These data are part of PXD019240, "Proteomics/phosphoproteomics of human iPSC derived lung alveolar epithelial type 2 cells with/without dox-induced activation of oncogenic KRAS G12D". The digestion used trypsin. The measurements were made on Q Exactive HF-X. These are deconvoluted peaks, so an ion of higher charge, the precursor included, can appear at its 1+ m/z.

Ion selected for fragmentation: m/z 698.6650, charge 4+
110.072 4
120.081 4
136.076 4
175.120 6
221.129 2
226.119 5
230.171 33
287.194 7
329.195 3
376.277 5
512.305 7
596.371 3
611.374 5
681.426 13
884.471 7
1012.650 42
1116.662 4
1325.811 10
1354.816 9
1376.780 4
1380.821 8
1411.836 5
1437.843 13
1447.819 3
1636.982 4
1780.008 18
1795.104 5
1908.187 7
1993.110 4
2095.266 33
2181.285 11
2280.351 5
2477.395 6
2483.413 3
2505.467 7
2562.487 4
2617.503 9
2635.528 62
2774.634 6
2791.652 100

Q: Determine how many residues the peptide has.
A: Peptide length = 21 residues.

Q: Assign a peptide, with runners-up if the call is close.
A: (+229.16)-GPQVSGELK(+229.16)GPGVDVNLK(+229.16)GPR, 0.99

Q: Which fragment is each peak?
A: 175.120 = y1, 230.171 = cleaved tag, 287.194 = b1, 329.195 = y3, 512.305 = b3, 611.374 = b4, 884.471 = b7, 1012.650 = y7, 1354.816 = b9, 1380.821 = y11, 1411.836 = b10, 1437.843 = y12, 1780.008 = b14, 1795.104 = y13, 1908.187 = y14, 1993.110 = b16, 2181.285 = y17, 2280.351 = y18, 2505.467 = y20, 2791.652 = prec

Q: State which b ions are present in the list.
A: b1, b3, b4, b7, b9, b10, b14 and b16.

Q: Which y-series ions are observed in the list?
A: y1, y3, y7, y11, y12, y13, y14, y17, y18 and y20.